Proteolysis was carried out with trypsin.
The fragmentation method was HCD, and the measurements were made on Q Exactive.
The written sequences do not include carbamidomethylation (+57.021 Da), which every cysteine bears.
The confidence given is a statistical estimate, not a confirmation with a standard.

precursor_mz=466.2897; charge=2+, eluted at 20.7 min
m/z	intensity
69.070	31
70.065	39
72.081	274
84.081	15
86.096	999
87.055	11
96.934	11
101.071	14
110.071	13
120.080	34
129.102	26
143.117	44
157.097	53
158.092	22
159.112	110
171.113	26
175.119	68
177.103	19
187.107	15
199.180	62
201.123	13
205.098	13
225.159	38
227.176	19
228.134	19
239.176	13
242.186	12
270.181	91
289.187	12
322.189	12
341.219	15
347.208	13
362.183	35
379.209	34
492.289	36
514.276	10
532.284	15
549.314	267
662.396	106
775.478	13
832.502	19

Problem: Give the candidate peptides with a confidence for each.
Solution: VGIIGLGFR
Confidence: very strong

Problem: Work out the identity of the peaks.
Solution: 86.096: imm(L/I), 72.081: imm(V), 549.314: y5, 662.396: y6, 270.181: b3, 175.119: y1, 199.180: internal-II-28, 157.097: b2, 143.117: internal-GI-28, 492.289: y4, 362.183: y3-17, 379.209: y3, 120.080: imm(F), 129.102: a2, 171.113: internal-GI, 158.092: y1-17, 227.176: internal-II, 228.134: internal-GLG, 832.502: y8, 177.103: internal-GF-28, 532.284: y5-17, 341.219: internal-GIIG, 775.478: y7, 205.098: internal-GF, 322.189: y2, 242.186: a3

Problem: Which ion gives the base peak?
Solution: That's imm(L/I) at m/z 86.096, in other words the immonium ion of leucine or isoleucine.